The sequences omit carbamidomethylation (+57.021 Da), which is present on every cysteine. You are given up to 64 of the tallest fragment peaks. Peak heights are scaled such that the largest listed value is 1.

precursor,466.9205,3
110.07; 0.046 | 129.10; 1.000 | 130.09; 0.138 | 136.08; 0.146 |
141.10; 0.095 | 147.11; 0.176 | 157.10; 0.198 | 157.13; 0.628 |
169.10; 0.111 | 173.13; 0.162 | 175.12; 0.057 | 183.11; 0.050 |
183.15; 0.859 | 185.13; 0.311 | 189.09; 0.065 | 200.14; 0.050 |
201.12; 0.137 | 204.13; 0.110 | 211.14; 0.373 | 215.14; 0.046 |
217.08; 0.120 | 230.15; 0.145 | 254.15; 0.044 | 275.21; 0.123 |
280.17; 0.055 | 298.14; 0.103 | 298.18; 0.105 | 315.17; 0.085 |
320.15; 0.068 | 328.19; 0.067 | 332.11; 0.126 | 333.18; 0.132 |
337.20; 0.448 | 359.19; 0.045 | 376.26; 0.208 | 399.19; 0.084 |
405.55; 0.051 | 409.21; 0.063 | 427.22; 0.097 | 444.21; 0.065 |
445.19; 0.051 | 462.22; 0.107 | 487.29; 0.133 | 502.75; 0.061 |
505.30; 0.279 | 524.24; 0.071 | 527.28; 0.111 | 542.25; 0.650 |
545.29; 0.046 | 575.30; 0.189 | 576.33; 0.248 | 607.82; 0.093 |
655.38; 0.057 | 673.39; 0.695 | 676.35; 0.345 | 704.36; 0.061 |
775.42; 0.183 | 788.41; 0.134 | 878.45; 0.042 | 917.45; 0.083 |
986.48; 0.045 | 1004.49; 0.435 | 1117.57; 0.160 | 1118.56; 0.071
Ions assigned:
129.10 → y1-H2O
130.09 → y1-NH3
147.11 → y1
157.13 → a2
185.13 → b2
275.21 → y2
280.17 → internal PLS-H2O
298.14 → internal PAE
298.18 → internal PLS
328.19 → y6-H2O^2
332.11 → internal SED
337.20 → y6^2
359.19 → internal ETK
376.26 → y3
399.19 → internal PAET
405.55 → y11^3
427.22 → internal PLSE
445.19 → internal LSED
487.29 → y4-H2O
502.75 → y9^2
505.30 → y4
527.28 → internal PAETK
542.25 → internal PLSED
576.33 → y5
607.82 → y11^2
655.38 → y6-H2O
673.39 → y6
788.41 → y7
917.45 → y8
986.48 → y9-H2O
1004.49 → y9
1117.57 → y10
Top candidate: LAPLSEDPAETKK
Confidence: very high
Close rivals: none close
Theoretical neutral mass: 1397.7402 Da; Precursor mass error: -0.4 ppm; Share of listed intensity explained: 62%; Backbone bonds with an ion: 11 of 12; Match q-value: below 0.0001; Measured neutral mass: 1397.740 Da

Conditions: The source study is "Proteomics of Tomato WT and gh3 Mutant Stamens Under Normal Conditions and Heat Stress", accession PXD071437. The biological source of the sample is Solanum lycopersicum. The sample: strain: Micro-Tom; material: stamens from 10 mm floral buds. The peptides come from proteins digested with trypsin. MS instrument: Q Exactive.